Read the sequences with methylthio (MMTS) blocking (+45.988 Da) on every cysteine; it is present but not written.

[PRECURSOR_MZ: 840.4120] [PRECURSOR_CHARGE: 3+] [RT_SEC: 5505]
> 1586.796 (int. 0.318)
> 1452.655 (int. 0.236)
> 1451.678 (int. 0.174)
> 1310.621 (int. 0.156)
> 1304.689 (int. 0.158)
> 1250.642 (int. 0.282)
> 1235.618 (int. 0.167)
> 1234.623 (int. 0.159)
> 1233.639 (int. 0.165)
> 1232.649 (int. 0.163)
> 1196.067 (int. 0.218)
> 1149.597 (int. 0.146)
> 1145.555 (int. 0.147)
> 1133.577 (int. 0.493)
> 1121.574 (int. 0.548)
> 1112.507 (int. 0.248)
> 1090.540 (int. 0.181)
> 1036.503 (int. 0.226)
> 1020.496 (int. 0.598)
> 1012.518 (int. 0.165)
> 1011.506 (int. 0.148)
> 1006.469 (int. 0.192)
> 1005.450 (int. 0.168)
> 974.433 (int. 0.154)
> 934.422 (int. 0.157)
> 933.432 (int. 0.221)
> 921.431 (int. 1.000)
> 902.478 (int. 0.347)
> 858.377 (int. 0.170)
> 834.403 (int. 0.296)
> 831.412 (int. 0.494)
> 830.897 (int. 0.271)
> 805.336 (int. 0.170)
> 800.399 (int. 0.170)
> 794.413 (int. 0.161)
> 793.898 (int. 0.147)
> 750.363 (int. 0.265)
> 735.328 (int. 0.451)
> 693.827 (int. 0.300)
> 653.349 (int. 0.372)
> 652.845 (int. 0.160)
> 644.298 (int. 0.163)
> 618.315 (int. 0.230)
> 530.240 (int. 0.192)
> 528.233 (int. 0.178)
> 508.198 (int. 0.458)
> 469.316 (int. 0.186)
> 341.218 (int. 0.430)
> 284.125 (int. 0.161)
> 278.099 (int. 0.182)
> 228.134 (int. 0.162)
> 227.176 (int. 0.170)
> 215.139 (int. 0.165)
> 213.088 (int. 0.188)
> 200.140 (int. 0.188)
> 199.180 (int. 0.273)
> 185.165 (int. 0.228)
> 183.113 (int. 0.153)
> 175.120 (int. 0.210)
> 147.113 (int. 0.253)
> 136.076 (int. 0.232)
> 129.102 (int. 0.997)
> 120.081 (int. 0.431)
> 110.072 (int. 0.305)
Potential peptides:
1. KCPDSDLKPQEVLVSVNIPCSR (prob. 99%)
Molecular formula: C105H179N29O34S4 | Precursor mass error: +3.6 ppm | Matched intensity: 38% | Bonds covered: 12 of 21 | Organism: Rattus norvegicus | Neutral mass: 2518.214 Da | Residues the ladder does not order: P3-L7, P9-E11, N17-I18, P19-S21
Peak assignments:
175.120 y1+
508.198 y4+
735.328 y6+
834.403 y7+
921.431 y8+
1020.496 y9+
1133.577 y10+
1232.649 y11+
1586.796 y14+
793.898 y14++
1121.574 y20++
1196.067 y21++
278.099 b2+
805.336 b7+
933.432 b8+
644.298 b11++
693.827 b12++
750.363 b13++
528.233 PDSDL internal

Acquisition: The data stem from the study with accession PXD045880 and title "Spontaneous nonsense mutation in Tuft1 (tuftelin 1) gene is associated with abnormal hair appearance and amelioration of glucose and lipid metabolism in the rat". The specimen is from Rattus norvegicus. Protease used: trypsin. The measurements used Orbitrap Exploris 480 as the mass spectrometer and HCD for fragmentation.